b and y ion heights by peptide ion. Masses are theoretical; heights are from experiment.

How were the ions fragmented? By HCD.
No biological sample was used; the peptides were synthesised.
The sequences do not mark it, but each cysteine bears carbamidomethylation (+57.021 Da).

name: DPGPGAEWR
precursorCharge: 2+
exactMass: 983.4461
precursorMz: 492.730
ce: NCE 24
Ion m/z      int          assignment
810.342      25           b8
772.374      857          y7
715.352      809          y6
624.262      80           b7
618.299      422          y5
561.278      107          y4
495.220      40           b6
490.241      163          y3
435.217      695          y8²⁺
424.183      30           b5
386.690      1000         y7²⁺
367.161      36           b4
361.198      224          y2
358.180      720          y6²⁺
270.108      361          b3
213.087      398          b2
175.119      63           y1

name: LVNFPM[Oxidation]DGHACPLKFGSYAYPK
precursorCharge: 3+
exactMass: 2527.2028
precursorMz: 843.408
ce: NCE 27
Ion m/z      int          assignment
1430.714     41           y12
1270.683     40           y11
1158.532     252          y20²⁺
1101.511     146          y19²⁺
1060.546     57           y9
1027.977     1000         y18²⁺
979.450      40           y17²⁺
932.451      123          y8
905.933      41           y16²⁺
848.419      108          y15²⁺
785.383      54           y7
751.379      43           y13²⁺
635.845      54           y11²⁺
571.324      23           b5
474.271      81           b4
407.229      54           y3
327.203      480          b3
244.166      276          y2
213.160      290          b2
147.113      52           y1

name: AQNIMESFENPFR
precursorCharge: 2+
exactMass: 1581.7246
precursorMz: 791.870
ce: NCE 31
Ion m/z      int          assignment
1383.636     332          y11
1269.593     164          y10
1156.509     1000         y9
1025.469     450          y8
896.426      403          y7
809.394      139          y6
662.326      93           y5
558.270      16           b5
533.283      165          y4
427.230      136          b4
419.240      167          y3
322.187      17           y2
314.146      483          b3
200.103      471          b2
175.119      66           y1

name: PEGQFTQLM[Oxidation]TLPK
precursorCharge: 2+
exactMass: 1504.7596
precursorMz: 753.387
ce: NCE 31
Ion m/z      int          assignment
1408.714     48           y12
1279.672     198          y11
1262.609     77           b11
1222.650     37           y10
1094.591     206          y9
947.523      256          y8
901.441      65           b8
846.475      87           y7
788.357      79           b7
718.417      92           y6
660.299      64           b6
640.339      30           y11²⁺
605.333      106          y5
559.251      129          b5
458.297      75           y4
412.183      279          b4
357.250      103          y3
284.124      246          b3
244.166      1000         y2
227.103      556          b2
147.113      184          y1